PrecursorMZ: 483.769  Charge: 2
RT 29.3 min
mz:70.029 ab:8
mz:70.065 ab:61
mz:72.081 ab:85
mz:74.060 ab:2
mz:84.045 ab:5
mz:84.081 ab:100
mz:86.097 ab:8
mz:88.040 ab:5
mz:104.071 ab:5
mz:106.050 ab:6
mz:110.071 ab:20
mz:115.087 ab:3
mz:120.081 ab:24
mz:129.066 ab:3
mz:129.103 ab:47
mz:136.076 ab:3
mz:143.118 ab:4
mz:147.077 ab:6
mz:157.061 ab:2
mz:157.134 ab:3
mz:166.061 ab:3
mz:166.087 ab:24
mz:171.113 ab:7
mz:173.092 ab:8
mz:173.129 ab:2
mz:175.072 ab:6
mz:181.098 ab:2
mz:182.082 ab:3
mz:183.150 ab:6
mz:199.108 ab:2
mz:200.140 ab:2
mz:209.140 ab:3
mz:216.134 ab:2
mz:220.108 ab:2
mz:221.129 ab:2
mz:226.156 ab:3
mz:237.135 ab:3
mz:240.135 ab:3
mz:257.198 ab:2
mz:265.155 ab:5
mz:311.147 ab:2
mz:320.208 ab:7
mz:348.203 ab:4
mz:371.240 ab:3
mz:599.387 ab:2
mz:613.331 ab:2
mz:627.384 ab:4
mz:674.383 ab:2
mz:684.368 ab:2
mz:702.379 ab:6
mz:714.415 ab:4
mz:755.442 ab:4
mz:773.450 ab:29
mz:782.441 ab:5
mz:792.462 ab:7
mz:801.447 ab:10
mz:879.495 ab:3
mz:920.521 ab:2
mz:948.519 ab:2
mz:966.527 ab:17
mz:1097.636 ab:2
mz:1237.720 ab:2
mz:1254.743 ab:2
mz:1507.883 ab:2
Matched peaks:
| m/z | ion |
|---|---|
| 84.081 | Imm-K-NH3 |
| 72.081 | Imm-V |
| 773.450 | a8 |
| 120.081 | Imm-F |
| 166.087 | y1 |
| 966.527 | prec |
| 801.447 | b8 |
| 792.462 | y7 |
| 147.077 | a2 |
| 175.072 | b2 |
| 702.379 | b7 |
| 84.045 | Imm-E-H2O |
| 265.155 | y2 |
| 879.495 | y8 |
| 157.061 | b2-H2O |
| 674.383 | a7 |
| 684.368 | b7-H2O |
| 613.331 | b6-H2O |
Proposed peptide: SSKEKAAVF (0.98)
Modified residues: none
Molecular formula: C43H71N11O14
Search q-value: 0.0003
Protein match: Aminoacyl tRNA synthase complex-interacting multifunctional protein 2 (AIMP2, Q13155)
Taxon: Homo sapiens
Order taken from the database: K3-A7

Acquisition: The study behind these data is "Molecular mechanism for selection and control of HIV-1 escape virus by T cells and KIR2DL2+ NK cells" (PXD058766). The study covers Homo sapiens and Human immunodeficiency virus 1. The sample: strain: CD4.221-C*12:02; material: B lymphoblastoid cells; treatment: HIV-1 NL4-3 PolV472A infection; genotype: virus Pol V472A mutant; time: 3 days post infection; extract: HLA class I peptides (W6/32 immunoprecipitation); fraction: even fraction pool. Sample preparation did not include digestion with a protease. Spectrometer: Q Exactive HF.